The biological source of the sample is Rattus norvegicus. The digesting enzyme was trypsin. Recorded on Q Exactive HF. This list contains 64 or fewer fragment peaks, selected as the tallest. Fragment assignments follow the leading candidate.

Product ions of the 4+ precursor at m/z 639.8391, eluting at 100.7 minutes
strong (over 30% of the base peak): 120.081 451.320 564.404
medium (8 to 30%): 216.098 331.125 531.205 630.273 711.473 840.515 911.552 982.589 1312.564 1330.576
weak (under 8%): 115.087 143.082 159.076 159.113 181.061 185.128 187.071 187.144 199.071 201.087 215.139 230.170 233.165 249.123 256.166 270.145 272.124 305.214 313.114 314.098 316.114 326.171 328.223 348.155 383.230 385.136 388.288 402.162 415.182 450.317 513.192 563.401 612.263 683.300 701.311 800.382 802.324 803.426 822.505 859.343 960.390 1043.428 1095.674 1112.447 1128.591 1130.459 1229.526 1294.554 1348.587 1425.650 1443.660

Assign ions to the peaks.
451.320 is y1+ +K[TMTpro], 564.404 is y2+ +L, 711.473 is y3+ +F, 840.515 is y4+ +E, 911.552 is y5+ +A, 982.589 is y6+ +A, 1095.674 is y7+ +L, 216.098 is b2+ +SQ, 331.125 is b3+ +D, 402.162 is b4+ +A, 531.205 is b5+ +E, 630.273 is b6+ +V, 802.324 is b8+ +GD, 859.343 is b9+ +G, 960.390 is b10+ +T, 1348.587 is b14+, 822.505 is y4-H2O+, 199.071 is b2-NH3+, 313.114 is b3-H2O+, 314.098 is b3-NH3+, 385.136 is b4-NH3+, 513.192 is b5-H2O+, 612.263 is b6-H2O+, 1043.428 is b11-H2O+, 1130.459 is b12-H2O+, 1229.526 is b13-H2O+, 1330.576 is b14-H2O+, 1443.660 is b15-H2O+, 115.087 is int AA-CO, 143.082 is int AA, 159.076 is int GT, 185.128 is int LA, 187.071 is int DA, 187.144 is int TL-CO, 201.087 is int AE, 215.139 is int TL, 256.166 is int LAA, 272.124 is int VGD, 316.114 is int DAE, 328.223 is int TLL, 348.155 is int AEF, 415.182 is int DAEV, 120.081 is immonium F, 305.214 is tag ion

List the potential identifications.
SQDAEVGDGTTSVTLLAAEFLK[TMTpro]
Est. probability: 99%
Not ruled out: -

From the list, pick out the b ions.
b2, b3, b4, b5, b6, b8, b9, b10 and b14.

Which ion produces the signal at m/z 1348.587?
m/z 1348.587 is assigned as b14+, that is, the first 14 residues (SQDAEVGDGTTSVT), charge 1+.

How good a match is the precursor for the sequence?
The m/z should be 639.8396 in theory, so the error is -0.7 ppm.

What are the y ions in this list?
y1, y2, y3, y4, y5, y6 and y7.